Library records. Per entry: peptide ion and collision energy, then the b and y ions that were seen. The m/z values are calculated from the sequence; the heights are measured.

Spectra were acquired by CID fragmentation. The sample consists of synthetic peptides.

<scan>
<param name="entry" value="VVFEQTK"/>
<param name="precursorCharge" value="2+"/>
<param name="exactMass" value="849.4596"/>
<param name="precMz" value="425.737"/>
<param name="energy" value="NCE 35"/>
<mz>147.113 199.144 248.160 326.669 346.213 376.203 376.219 475.255 505.262 603.314 652.330 704.361 751.398</mz>
<intensity>4 262 5 29 17 15 15 6 34 4 999 8 26</intensity>
<ann>"y1" "b2" "y2" "y5^2" "b3" "y6^2" "y3" "b4" "y4" "b5" "y5" "b6" "y6"</ann>
</scan>

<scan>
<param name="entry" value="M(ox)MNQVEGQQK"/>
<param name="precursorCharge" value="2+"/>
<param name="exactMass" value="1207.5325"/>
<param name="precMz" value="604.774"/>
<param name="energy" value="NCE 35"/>
<mz>275.171 279.083 295.151 344.685 393.126 403.230 460.251 465.736 521.185 531.256 589.294 620.253 688.362 749.296 806.317 816.421 930.464 934.376 1061.504 1062.434</mz>
<intensity>92 261 7 17 106 55 787 46 294 9 894 331 495 293 38 242 999 154 95 175</intensity>
<ann>"y2" "b2" "y5^2" "y6^2" "b3" "y3" "y4" "y8^2" "b4" "y9^2" "y5" "b5" "y6" "b6" "b7" "y7" "y8" "b8" "y9" "b9"</ann>
</scan>

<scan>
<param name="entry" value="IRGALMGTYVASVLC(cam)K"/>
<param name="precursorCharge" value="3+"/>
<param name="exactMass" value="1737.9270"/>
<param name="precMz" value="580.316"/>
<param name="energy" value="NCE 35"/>
<mz>164.111 210.617 256.171 260.152 270.192 307.143 321.691 327.214 339.186 350.202 388.720 398.251 400.726 420.228 470.252 482.258 511.335 519.296 531.792 549.287 606.328 610.826 642.376 660.361 671.349 677.365 699.397 716.903 735.378 776.433 796.918 800.445 813.429 939.497 963.508 1040.544 1062.576 1097.566 1220.646 1228.606</mz>
<intensity>1 1 3 34 35 269 14 13 46 8 193 28 87 562 136 461 95 340 646 182 848 307 300 614 48 999 147 342 34 554 732 156 82 84 130 10 24 18 4 1</intensity>
<ann>"b3^2" "y3^2" "b5^2" "y4^2" "b2" "y2" "b6^2" "b3" "y6^2" "b7^2" "y7^2" "b4" "b8^2" "y3" "y8^2" "b9^2" "b5" "y4" "b10^2" "y10^2" "y5" "b12^2" "b6" "b13^2" "y12^2" "y6" "b7" "b14^2" "y14^2" "y7" "b15^2" "b8" "y15^2" "y8" "b9" "y9" "b10" "y10" "b12" "y11"</ann>
</scan>

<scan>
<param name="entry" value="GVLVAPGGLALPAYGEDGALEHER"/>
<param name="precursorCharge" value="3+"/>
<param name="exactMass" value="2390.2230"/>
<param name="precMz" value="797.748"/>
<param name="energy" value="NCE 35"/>
<mz>270.181 304.162 342.177 369.250 406.206 440.287 441.220 528.241 537.340 556.752 570.263 594.361 638.284 651.382 673.802 683.347 722.329 754.384 764.466 778.871 811.406 814.389 835.504 870.931 926.433 927.953 948.588 976.479 1011.998 1044.542 1055.475 1061.532 1109.063 1112.497 1116.678 1118.074 1167.608 1275.560 1279.741 1336.762 1346.597 1443.650 1627.771</mz>
<intensity>19 1 5 25 2 89 21 2 5 3 3 4 1 74 2 4 24 5 12 54 8 31 7 17 3 25 9 999 348 1 1 109 3 2 1 16 2 2 1 1 1 7 1</intensity>
<ann>"b3" "y2" "y5^2" "b4" "y7^2" "b5" "y3" "y9^2" "b6" "y10^2" "y4" "b7" "y11^2" "b8" "y12^2" "y5" "y13^2" "y6" "b9" "y14^2" "y7" "y15^2" "b10" "y16^2" "y8" "y18^2" "b11" "y19^2" "y20^2" "b22^2" "y9" "y21^2" "b23^2" "y10" "b13" "y22^2" "y23^2" "y11" "b14" "b15" "y12" "y13" "y15"</ann>
</scan>

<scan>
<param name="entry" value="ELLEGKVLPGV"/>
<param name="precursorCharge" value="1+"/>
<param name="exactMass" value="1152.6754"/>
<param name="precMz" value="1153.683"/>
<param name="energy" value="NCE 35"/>
<mz>356.218 385.245 484.313 485.261 542.282 612.408 669.429 670.377 769.445 798.472 882.529 911.556 979.582 1024.640 1036.604</mz>
<intensity>7 4 2 28 21 17 40 104 316 12 999 18 32 17 44</intensity>
<ann>"b3" "y4" "y5" "b4" "b5" "y6" "y7" "b6" "b7" "y8" "b8" "y9" "b9" "y10" "b10"</ann>
</scan>

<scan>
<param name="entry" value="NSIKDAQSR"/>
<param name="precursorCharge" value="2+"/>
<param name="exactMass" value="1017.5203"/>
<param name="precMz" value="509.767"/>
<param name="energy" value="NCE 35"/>
<mz>175.119 202.082 222.134 231.127 262.151 288.640 315.166 352.688 379.196 390.210 409.230 443.261 452.746 461.247 558.288 576.274 629.325 704.369 757.384 817.453 844.416 904.485</mz>
<intensity>41 102 6 9 742 27 314 159 29 91 476 139 265 543 229 920 29 999 37 175 28 7</intensity>
<ann>"y1" "b2" "b4^2" "y4^2" "y2" "y5^2" "b3" "y6^2" "b7^2" "y3" "y7^2" "b4" "y8^2" "y4" "b5" "y5" "b6" "y6" "b7" "y7" "b8" "y8"</ann>
</scan>

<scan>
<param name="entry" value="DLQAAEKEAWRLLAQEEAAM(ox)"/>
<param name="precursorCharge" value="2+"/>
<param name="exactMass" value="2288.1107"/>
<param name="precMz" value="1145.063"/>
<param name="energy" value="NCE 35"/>
<mz>357.177 428.214 437.170 499.251 566.213 574.292 628.294 649.828 667.332 694.271 706.370 756.389 762.912 765.308 767.372 798.431 831.419 862.460 878.392 885.431 926.981 931.459 956.468 966.978 991.477 991.503 1027.021 1062.540 1087.549 1147.578 1298.649 1333.657 1404.694 1411.733 1524.817 1533.737 1595.854 1661.832 1723.913 1790.874 1852.955 1861.911 1932.948 1981.998</mz>
<intensity>53 77 56 71 81 94 202 29 67 101 40 127 71 319 71 167 253 230 203 224 238 153 144 85 734 734 469 699 810 23 287 243 242 236 999 182 546 121 318 49 109 40 18 37</intensity>
<ann>"b3" "b4" "y4" "b5" "y5" "y10^2" "b6" "b11^2" "y11^2" "y6" "b12^2" "b7" "b13^2" "y7" "y13^2" "b14^2" "y14^2" "b15^2" "y8" "b8" "b16^2" "y16^2" "b9" "y17^2" "y9" "b17^2" "b18^2" "b19^2" "y19^2" "y10" "b11" "y11" "y12" "b12" "b13" "y13" "b14" "y14" "b15" "y15" "b16" "y16" "y17" "b17"</ann>
</scan>

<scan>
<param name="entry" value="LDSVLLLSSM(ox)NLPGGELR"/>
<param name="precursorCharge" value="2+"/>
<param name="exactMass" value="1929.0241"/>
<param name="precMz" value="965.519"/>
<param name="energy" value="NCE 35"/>
<mz>288.203 316.150 415.219 417.246 474.267 528.303 531.289 545.271 588.788 628.341 641.387 645.330 741.425 754.471 758.414 841.503 851.464 855.468 908.977 928.535 1002.504 1075.570 1089.536 1176.568 1189.613 1289.652 1302.697 1399.750 1402.736 1456.772 1513.793 1515.820 1614.888 1642.836 1755.920</mz>
<intensity>21 1 4 7 14 24 23 4 3 999 39 7 57 53 15 18 25 77 14 34 54 20 98 212 68 78 550 22 40 20 16 13 1 20 19</intensity>
<ann>"y2" "b3" "b4" "y3" "y4" "b5" "y5" "y10^2" "y11^2" "y6" "b6" "y12^2" "y7" "b7" "y14^2" "b8" "y16^2" "y8" "y17^2" "b9" "y9" "b10" "y10" "y11" "b11" "y12" "b12" "b13" "y13" "b14" "b15" "y14" "y15" "b16" "b17"</ann>
</scan>

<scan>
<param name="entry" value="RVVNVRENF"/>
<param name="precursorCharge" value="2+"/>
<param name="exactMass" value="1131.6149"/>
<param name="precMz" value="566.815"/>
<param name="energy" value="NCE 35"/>
<mz>166.086 235.148 256.177 280.129 283.140 284.682 355.245 362.732 409.172 427.254 439.230 469.288 568.357 664.341 724.458 778.384 853.500 877.453 967.543 976.521</mz>
<intensity>52 47 74 77 5 30 373 772 51 999 41 603 55 184 70 235 28 522 16 675</intensity>
<ann>"y1" "b4^2" "b2" "y2" "y4^2" "b5^2" "b3" "b6^2" "y3" "b7^2" "y7^2" "b4" "b5" "y5" "b6" "y6" "b7" "y7" "b8" "y8"</ann>
</scan>

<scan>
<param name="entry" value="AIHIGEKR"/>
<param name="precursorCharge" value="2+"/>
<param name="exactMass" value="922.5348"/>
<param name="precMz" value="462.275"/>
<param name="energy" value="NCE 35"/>
<mz>175.119 185.128 218.139 245.143 301.685 303.214 311.171 322.187 370.214 375.219 426.756 432.257 435.271 489.278 492.293 602.362 621.336 739.421 749.430</mz>
<intensity>128 14 2 19 8 293 2 304 999 8 46 68 186 345 51 310 239 97 55</intensity>
<ann>"y1" "b2" "b4^2" "y4^2" "y5^2" "y2" "b6^2" "b3" "y6^2" "b7^2" "y7^2" "y3" "b4" "y4" "b5" "y5" "b6" "y6" "b7"</ann>
</scan>

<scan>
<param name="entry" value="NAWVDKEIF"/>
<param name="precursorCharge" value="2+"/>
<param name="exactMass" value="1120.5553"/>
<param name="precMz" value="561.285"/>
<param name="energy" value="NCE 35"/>
<mz>166.086 186.087 279.170 326.171 372.167 408.213 422.203 468.745 471.235 478.745 504.263 536.308 586.262 651.335 714.357 750.403 843.400 936.483 956.484</mz>
<intensity>172 46 77 2 314 12 56 99 114 300 19 44 24 183 18 424 418 246 999</intensity>
<ann>"y1" "b2" "y2" "y5^2" "b3" "y3" "b7^2" "y7^2" "b4" "b8^2" "y8^2" "y4" "b5" "y5" "b6" "y6" "b7" "y7" "b8"</ann>
</scan>